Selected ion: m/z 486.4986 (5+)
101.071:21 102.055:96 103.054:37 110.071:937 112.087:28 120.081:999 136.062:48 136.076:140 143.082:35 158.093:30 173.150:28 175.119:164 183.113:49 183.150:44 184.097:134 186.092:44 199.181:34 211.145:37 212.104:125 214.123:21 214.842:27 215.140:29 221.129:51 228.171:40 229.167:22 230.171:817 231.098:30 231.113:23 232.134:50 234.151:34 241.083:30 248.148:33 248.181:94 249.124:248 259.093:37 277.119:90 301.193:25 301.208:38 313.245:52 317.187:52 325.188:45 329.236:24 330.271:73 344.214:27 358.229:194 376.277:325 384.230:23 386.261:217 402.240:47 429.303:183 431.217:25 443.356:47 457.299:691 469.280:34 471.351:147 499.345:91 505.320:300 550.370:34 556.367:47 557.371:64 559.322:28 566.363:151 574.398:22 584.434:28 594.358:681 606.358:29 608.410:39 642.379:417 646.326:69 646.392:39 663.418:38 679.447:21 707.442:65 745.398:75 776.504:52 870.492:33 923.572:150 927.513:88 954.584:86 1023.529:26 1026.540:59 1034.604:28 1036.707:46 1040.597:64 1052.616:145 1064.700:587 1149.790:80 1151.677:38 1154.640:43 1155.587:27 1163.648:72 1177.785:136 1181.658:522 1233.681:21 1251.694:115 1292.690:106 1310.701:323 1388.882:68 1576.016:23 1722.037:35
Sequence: [+229.1629]-AGVHIK[+229.1629]LPNLGK[+100.0160]HEK[+229.1629] (probable, 90%)
Error: -0.2 ppm | Cleavages seen: 14 of 14 | Species: Homo sapiens | Order not shown by the fragments: none
Fragment annotation: 110.071: imm H, 230.171: cleaved tag, 457.299: b3, 594.358: b4, 1064.700: b6, 642.379: y3, 376.277: y1, 505.320: y2, 358.229: b2, 429.303: a3, 566.363: a4, 471.351: internal IK[+229.1629], 1177.785: b7, 212.104: internal PN, 1251.694: y8, 102.055: imm E, 927.513: y5, 1149.790: a7, 1388.882: b9, 707.442: b5, 1040.597: y6, 443.356: internal IK[+229.1629]-CO, 1036.707: a6, 325.188: internal LPN, 183.150: internal LP-CO, 1154.640: y7, 608.410: internal HIK[+229.1629], 301.208: b1, 211.145: internal LP, 1722.037: y10, 870.492: y4, 584.434: internal IK[+229.1629]L, 679.447: a5, 1233.681: y8-H2O

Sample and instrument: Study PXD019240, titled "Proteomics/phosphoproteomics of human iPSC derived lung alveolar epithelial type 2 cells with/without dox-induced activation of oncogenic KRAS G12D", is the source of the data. This one is from Homo sapiens. Conditions of this sample: strain: iPSC line with NKX2-1 GFP and SFTPC tdTomato reporters; material: iPSC-derived alveolar epithelial type 2 cells; genotype: doxycycline-inducible KRAS G12D in AAVS1; extract: whole proteome; tmt mix: doxycycline vs vehicle. Peptides were generated by digestion with trypsin. Measured on Q Exactive HF-X. The software merged each recognised isotope cluster into one peak at charge 1.